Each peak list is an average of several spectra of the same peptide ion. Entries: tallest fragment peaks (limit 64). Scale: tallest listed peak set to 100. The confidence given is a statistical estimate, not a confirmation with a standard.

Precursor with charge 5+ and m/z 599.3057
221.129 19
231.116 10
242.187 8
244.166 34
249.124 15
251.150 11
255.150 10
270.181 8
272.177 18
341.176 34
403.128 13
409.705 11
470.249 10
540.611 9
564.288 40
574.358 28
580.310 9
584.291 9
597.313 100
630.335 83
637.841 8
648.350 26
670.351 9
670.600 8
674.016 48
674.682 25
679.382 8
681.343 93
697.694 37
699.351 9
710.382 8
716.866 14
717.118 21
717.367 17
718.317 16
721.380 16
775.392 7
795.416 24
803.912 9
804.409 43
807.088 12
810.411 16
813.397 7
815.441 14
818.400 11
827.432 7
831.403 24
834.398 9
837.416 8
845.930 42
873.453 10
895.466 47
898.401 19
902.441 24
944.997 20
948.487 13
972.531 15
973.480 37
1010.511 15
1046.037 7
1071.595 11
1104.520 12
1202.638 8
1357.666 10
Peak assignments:
470.249,y4
584.291,y5 +N
681.343,y6 +P
341.176,y6²⁺
818.400,y7 +H
409.705,y7²⁺
810.411,y14²⁺
540.611,y14³⁺
845.930,y15²⁺ +A
564.288,y15³⁺
895.466,y16²⁺ +V
597.313,y16³⁺
944.997,y17²⁺ +V
630.335,y17³⁺
1010.511,y18²⁺ +M
674.016,y18³⁺
1046.037,y19²⁺ +A
697.694,y19³⁺
721.380,y20³⁺ +A
807.088,y23³⁺ +GSL
718.317,b8
831.403,b9 +L
902.441,b10 +A
973.480,b11 +A
1104.520,b12 +M
837.416,y15-NH3²⁺
813.397,b9-H2O
231.116,internal MV
270.181,internal VVA
Possible sequences:
1. GAADMKGSLAAMVVAAERFVAQHPNHTGR (99%)
Modifications: none | Theoretical neutral mass: 2991.4920 Da | Cleavages seen: 13 of 28 | Protein's organism: Escherichia coli | Order not fixed by the main ion series: G1-K6, G7-S8, A16-Q22, H26-R29

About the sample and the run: The material is from Escherichia coli. Tandem mass spectra were obtained by HCD.